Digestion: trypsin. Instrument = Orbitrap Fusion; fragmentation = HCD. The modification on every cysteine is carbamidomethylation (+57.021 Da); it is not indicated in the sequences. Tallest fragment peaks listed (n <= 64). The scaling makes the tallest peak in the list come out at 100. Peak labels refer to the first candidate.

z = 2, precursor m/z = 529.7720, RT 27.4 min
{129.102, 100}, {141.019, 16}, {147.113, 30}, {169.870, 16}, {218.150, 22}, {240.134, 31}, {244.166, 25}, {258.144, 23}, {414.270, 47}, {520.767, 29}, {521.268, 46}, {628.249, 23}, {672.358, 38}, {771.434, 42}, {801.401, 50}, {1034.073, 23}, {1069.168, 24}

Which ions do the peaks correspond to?
147.113 -> y1, 218.150 -> y2, 414.270 -> y4, 672.358 -> y6, 801.401 -> y7, 258.144 -> b2, 129.102 -> y1-H2O, 240.134 -> b2-H2O, 628.249 -> b5-NH3, 520.767 -> precursor-H2O 2+, 521.268 -> precursor-NH3 2+

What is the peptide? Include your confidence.
EKEEEPVAK
Probability correct: 0.99

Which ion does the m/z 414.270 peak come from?
The signal at m/z 414.270 corresponds to y4, namely the last 4 residues (PVAK), charge 1+.